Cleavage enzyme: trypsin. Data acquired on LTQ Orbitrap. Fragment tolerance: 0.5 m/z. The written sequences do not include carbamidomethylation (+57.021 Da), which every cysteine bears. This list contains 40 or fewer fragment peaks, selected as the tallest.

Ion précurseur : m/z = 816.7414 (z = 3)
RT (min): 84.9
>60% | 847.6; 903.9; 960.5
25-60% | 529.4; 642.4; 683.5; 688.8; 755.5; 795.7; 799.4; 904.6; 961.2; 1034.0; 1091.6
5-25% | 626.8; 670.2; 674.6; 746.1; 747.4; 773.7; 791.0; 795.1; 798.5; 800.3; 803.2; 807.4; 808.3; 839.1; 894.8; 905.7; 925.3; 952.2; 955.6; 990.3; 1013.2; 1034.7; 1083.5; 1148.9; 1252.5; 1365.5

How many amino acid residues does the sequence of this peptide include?
Number of residues: 20.

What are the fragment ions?
529.4 y4; 626.8 b10^2; 642.4 y5; 674.6 b11-H2O^2; 683.5 b11^2; 747.4 b12^2; 755.5 y6; 847.6 b14^2; 903.9 b15^2; 925.3 y15^2; 955.6 y8; 960.5 b16^2; 990.3 y16^2; 1034.0 b17^2; 1091.6 b18^2; 1148.9 b19^2

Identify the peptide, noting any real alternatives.
IDQLECDHQLIQEALIFDNK[+6.0201]
Probability correct: 99%